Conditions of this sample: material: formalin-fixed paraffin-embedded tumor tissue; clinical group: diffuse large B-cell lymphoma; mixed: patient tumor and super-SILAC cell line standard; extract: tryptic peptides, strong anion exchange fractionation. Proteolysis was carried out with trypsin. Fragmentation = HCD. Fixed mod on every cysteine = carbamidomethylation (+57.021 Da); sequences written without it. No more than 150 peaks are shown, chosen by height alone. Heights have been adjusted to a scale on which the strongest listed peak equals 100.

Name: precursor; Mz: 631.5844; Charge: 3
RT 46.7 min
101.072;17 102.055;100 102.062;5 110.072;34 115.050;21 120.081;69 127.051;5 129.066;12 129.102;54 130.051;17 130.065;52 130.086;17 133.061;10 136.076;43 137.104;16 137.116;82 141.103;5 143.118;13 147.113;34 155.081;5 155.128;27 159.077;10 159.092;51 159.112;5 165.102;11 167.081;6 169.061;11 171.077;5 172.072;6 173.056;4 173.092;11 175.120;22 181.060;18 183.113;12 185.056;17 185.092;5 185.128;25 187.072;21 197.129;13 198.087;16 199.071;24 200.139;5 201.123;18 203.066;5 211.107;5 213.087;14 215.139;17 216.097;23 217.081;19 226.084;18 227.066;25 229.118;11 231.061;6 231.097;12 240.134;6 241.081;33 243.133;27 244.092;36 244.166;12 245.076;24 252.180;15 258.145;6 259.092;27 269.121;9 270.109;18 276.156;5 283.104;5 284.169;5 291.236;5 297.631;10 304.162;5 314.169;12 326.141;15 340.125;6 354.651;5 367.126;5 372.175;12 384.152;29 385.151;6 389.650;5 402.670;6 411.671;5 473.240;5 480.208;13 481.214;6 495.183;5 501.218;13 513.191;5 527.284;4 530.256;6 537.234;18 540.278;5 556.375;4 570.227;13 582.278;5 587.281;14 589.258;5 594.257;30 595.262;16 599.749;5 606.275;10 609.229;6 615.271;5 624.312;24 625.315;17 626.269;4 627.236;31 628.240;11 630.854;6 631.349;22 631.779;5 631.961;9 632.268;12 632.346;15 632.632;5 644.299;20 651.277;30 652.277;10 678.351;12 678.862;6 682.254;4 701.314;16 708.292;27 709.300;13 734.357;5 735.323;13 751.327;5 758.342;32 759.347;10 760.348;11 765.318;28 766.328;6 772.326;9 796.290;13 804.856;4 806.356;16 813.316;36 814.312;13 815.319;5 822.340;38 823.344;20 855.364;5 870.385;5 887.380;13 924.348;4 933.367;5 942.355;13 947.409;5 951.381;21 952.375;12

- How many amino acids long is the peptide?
  Peptide length = 19 residues.

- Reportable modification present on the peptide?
  Yes, it carries oxidation on M17.

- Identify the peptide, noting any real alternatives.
  QDPGDNWEEGGGGGGGM[Oxidation]EK 99%

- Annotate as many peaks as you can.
  102.055,imm(E)
129.102,y1-H2O
159.092,imm(W)
822.340,y10
244.092,b2
813.316,b7
147.113,y1
758.342,y10-CH4SO
627.236,b6
651.277,y7
594.257,y6
384.152,internal PGDN
765.318,y9
708.292,y8
227.066,b2-NH3
216.097,a2
951.381,y11
823.344,y10+i
644.299,y8-CH4SO
270.109,internal DPG
537.234,y5
226.084,b2-H2O
101.072,a1
130.086,y1-NH3
595.262,y6+i
326.141,y7²⁺
587.281,y7-CH4SO
570.227,internal PGDNW
796.290,b7-NH3
942.355,b8
887.380,y11-CH4SO
480.208,y4
709.300,y8+i
628.240,b6+i
759.347,y10-CH4SO+i
652.277,y7+i
297.631,y6²⁺
269.121,y5²⁺
172.072,internal GGG
766.328,y9+i
609.229,b6-H2O
481.214,y4+i
258.145,y2-H2O
402.670,y10-H2O²⁺
530.256,y6-CH4SO
354.651,y8²⁺
276.156,y2
933.367,y11-H2O
495.183,b5-H2O
411.671,y10²⁺
513.191,b5
924.348,b8-H2O

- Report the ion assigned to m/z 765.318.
  The ion at m/z 765.318 is y9, corresponding to the last 9 residues (GGGGGGMEK), charge 1+.

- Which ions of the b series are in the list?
  b2, b5, b6, b7 and b8.

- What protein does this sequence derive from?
  Protein CDV3 homolog (CDV3, Q9UKY7), residues 118 to 136.